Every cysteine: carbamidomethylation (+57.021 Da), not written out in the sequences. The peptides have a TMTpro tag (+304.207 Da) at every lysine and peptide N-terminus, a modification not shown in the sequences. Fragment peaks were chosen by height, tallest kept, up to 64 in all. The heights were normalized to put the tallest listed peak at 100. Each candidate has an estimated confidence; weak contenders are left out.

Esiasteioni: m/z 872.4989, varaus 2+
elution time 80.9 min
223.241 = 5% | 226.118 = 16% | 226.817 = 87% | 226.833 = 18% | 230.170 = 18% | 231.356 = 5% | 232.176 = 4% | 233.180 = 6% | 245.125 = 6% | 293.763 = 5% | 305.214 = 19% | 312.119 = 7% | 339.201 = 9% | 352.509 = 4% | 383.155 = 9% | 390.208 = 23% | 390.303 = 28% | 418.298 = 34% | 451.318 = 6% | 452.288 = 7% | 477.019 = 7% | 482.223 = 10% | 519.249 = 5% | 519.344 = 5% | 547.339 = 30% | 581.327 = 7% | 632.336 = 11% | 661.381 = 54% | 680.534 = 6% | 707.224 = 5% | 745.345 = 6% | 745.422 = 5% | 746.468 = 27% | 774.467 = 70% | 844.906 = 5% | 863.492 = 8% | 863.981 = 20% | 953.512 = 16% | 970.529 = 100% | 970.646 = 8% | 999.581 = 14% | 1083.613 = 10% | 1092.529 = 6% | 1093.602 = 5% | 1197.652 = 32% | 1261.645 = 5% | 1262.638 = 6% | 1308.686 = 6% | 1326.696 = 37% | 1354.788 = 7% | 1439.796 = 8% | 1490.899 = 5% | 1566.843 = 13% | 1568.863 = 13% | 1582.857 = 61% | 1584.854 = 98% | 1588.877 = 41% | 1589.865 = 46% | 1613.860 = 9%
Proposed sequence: IENIPQILEQSR - secure, 99%
Theoretical neutral mass: 1742.9851 Da | Explained intensity: 53% | Backbone bonds with an ion: 8 of 11 | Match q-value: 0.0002 | Protein match: CheW2 protein (cheW2, Q6MJF0) | Residues: 146-157 | Taxon: Bdellovibrio bacteriovorus | Observed mass: 1742.983 Da | Residues the ladder does not order: P5-Q6, Q10-R12
Annotated peaks:
int(PQ): 226.118
y2-NH3: 245.125
tag ion: 305.214
int(IPQ): 339.201
y3: 390.208
a1: 390.303
b1: 418.298
int(IPQI): 452.288
y4: 519.249
a2: 519.344
b2: 547.339
int(PQILE): 581.327
y5: 632.336
b3: 661.381
y6: 745.422
a4: 746.468
b4: 774.467
parent-H2O++: 863.492
parent-NH3++: 863.981
y8-NH3: 953.512
y8: 970.529
b6: 999.581
y9: 1083.613
y10: 1197.652
y11-H2O: 1308.686
y11: 1326.696
b9: 1354.788

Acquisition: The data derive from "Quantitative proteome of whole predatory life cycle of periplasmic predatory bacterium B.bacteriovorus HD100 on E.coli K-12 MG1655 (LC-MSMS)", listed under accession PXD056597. The analysed material came from Bdellovibrio bacteriovorus HD100. Conditions of this sample: strain: HD100 and K-12 MG1655; material: cell pellet; genotype: wild type; medium: Ca/HEPES buffer. Enzyme: trypsin. Data acquired on Orbitrap Fusion Lumos.